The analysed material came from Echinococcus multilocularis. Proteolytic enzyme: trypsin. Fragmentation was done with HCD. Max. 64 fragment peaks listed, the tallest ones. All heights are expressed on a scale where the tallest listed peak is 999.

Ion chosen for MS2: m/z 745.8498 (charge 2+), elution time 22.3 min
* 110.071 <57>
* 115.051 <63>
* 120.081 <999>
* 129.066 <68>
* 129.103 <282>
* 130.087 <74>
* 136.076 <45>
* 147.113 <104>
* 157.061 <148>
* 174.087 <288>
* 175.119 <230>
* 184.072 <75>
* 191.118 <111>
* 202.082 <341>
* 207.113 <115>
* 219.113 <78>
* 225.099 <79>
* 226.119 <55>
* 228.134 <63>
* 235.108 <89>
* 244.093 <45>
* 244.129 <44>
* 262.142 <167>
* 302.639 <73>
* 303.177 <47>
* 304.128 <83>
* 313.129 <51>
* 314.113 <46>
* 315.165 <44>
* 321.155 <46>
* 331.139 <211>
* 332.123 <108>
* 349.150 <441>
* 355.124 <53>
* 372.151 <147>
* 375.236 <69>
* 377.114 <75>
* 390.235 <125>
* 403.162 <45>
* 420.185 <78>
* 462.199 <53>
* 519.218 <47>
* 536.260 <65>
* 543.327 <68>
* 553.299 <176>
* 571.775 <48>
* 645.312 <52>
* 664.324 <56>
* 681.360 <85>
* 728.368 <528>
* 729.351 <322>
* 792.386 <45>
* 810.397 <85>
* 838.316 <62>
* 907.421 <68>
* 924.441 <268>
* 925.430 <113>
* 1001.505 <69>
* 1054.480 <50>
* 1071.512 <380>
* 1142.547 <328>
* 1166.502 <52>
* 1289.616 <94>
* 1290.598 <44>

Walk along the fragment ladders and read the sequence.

In neutral form, the 2+ precursor at m/z 745.8498 has a mass of 1489.685 Da.

Reading from the C-terminal end, the y series starts at water plus a proton (19.018):
y1 147.113: +128.095 = K
y2 262.142: +115.029 = D
y3 390.235: +128.093 = K
y4 553.299: +163.064 = Y
y5 681.360: +128.061 = Q
y6 810.397: +129.037 = E
y7 924.441: +114.044 = N
y8 1071.512: +147.071 = F
y9 1142.547: +71.035 = A
y10 1289.616: +147.069 = F
From the last y ion up to MH+: 201.08 = a gap that may be N + S (this step gives no order)

b series, N-terminal residue first, counted from a proton (1.007):
b2 202.082: +201.075 = a gap that may be N + S (this step gives no order)
b3 349.150: +147.068 = F
b4 420.185: +71.035 = A

These steps get as far as <201.075>FAFNEQYKDK, leaving the gaps open.

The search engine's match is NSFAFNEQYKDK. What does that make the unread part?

NS accounts for the 201.075 gap (calc. 201.075).
Whole peptide: calculated 1489.684 Da, measured 1489.685.

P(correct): 99%
Matched peaks: [(120.081, "immonium F"), (129.103, "y1-H2O"), (130.087, "y1-NH3"), (136.076, "immonium Y"), (147.113, "y1"), (174.087, "a2"), (184.072, "b2-H2O"), (191.118, "internal FA-CO"), (202.082, "b2"), (207.113, "internal SF-CO"), (219.113, "internal FA"), (235.108, "internal SF"), (244.093, "internal NE"), (244.129, "y2-H2O"), (262.142, "y2"), (321.155, "a3"), (331.139, "b3-H2O"), (332.123, "b3-NH3"), (349.150, "b3"), (372.151, "internal NEQ"), (390.235, "y3"), (403.162, "b4-NH3"), (420.185, "b4"), (462.199, "internal AFNE"), (519.218, "internal FNEQ"), (536.260, "y8++"), (553.299, "y4"), (571.775, "y9++"), (645.312, "y10++"), (664.324, "y5-NH3"), (681.360, "y5"), (792.386, "y6-H2O"), (810.397, "y6"), (907.421, "y7-NH3"), (924.441, "y7"), (1054.480, "y8-NH3"), (1071.512, "y8"), (1142.547, "y9"), (1289.616, "y10")]